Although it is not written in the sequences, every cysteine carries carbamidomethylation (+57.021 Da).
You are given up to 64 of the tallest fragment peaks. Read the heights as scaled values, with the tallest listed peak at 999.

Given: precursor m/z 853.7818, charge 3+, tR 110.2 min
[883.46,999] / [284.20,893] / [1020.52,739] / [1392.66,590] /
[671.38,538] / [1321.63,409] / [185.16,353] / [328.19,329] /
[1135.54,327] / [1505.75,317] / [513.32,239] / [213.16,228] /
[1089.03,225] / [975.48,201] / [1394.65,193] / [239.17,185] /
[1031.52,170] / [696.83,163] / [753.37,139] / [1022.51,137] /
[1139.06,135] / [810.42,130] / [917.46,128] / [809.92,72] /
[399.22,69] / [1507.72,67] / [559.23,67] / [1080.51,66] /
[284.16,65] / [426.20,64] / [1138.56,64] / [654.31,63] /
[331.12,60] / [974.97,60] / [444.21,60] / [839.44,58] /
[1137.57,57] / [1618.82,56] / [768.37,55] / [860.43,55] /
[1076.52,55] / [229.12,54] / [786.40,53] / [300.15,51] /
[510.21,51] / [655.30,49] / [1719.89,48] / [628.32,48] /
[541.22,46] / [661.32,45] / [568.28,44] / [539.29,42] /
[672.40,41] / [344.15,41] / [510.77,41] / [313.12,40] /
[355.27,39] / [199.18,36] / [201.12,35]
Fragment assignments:
513.32 → y4
671.38 → y6
786.40 → y7
883.46 → y8
1020.52 → y9
510.77 → y9^2
1135.54 → y10
568.28 → y10^2
1321.63 → y11
661.32 → y11^2
1392.66 → y12
696.83 → y12^2
1505.75 → y13
753.37 → y13^2
1618.82 → y14
809.92 → y14^2
1719.89 → y15
860.43 → y15^2
917.46 → y16^2
974.97 → y17^2
1031.52 → y18^2
1089.03 → y19^2
1138.56 → y20^2
284.20 → b3
1022.51 → y18-18^2
1080.51 → y19-17^2
185.16 → int VL-28
201.12 → int DL-28
213.16 → int VL
229.12 → int DL
313.12 → int DNT-18
328.19 → int LVD
331.12 → int DNT
344.15 → int DLD
444.21 → int LDNT
510.21 → int AWDH
810.42 → y14^2 13C
1139.06 → y20^2 13C
Peptide call: AVLVDLDNTLIAWDHPDGTPQLR (prob. 99%)
Mods: none; Elemental formula: C114H179N31O36; Intensity explained: 84%; Species: Streptococcus mutans

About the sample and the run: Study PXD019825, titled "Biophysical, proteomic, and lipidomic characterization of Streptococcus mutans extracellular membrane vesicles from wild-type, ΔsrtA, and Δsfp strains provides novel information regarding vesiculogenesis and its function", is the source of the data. The sample was taken from Streptococcus mutans serotype C. The sample: material: cytoplasmic membrane; medium: Terleckyj defined medium; genotype: sfp deletion. Protein cleavage by trypsin. Instrument = Q Exactive HF.